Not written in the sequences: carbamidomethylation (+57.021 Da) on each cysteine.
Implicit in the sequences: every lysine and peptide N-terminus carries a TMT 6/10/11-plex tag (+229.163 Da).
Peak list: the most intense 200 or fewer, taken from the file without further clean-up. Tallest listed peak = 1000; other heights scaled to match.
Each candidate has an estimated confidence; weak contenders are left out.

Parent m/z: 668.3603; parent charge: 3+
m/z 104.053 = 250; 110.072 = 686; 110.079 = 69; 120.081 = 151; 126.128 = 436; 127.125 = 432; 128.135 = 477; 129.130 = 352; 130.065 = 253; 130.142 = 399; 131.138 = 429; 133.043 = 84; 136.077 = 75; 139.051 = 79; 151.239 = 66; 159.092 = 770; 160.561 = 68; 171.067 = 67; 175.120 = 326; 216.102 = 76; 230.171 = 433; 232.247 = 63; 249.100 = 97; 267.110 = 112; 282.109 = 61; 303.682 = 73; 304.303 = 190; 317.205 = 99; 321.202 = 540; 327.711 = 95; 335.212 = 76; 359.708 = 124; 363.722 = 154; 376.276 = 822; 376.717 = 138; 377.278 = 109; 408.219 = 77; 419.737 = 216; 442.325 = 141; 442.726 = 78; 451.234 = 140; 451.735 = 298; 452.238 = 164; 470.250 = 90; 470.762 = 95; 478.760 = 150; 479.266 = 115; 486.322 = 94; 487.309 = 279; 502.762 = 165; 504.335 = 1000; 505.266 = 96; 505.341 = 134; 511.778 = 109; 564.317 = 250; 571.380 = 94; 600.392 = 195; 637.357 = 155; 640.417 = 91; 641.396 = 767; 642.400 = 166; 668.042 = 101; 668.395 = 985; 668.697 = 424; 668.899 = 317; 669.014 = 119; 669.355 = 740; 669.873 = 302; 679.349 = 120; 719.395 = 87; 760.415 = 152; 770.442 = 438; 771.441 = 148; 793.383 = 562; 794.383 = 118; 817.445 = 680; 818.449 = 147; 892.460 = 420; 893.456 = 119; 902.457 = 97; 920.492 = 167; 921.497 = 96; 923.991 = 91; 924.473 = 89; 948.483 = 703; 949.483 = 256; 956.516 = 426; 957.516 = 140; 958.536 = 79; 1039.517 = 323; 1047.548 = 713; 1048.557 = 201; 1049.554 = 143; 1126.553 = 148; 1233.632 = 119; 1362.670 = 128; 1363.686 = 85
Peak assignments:
- imm M, 104.053
- imm H, 110.072
- reporter, 126.128
- reporter, 127.125
- reporter, 128.135
- reporter, 129.130
- reporter, 130.142
- reporter, 131.138
- imm C(cam), 133.043
- imm W, 159.092
- tag ion, 230.171
- EH-18 internal, 249.100
- EH internal, 267.110
- b1, 317.205
- y3^2+, 321.202
- y1, 376.276
- y4-18^2+, 376.717
- y1 13C, 377.278
- y5-17^2+, 470.250
- y5^2+, 478.760
- y5^2+ 13C, 479.266
- y2-18, 486.322
- b3, 487.309
- y2, 504.335
- y2 13C, 505.341
- b4, 600.392
- y3, 641.396
- y3 13C, 642.400
- b5, 760.415
- y4, 770.442
- y4 13C, 771.441
- b6, 817.445
- b6 13C, 818.449
- a7, 920.492
- a7 13C, 921.497
- b7, 948.483
- b7 13C, 949.483
- y5, 956.516
- y5 13C, 957.516
- b8, 1047.548
- b8 13C, 1048.557
- b8 13C2, 1049.554
- b9, 1233.632
- b10, 1362.670
Proposed sequence: SLGLCGMVWEHQK
Match confidence: 0.99
Next best: none
PTMs: only the fixed ones; Calculated monoisotopic mass: 2002.0534 Da; Matched intensity: 60%; Bond coverage: 11 of 12; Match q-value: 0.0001

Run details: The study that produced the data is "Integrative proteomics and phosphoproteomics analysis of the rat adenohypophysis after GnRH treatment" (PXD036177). This one is from Rattus norvegicus. Experimental condition: material: adenohypophysis; multiplexed conditions: negative control and GnRH (gonadorelin) treated. Cleavage enzyme: trypsin. Measured on Q Exactive HF (HCD).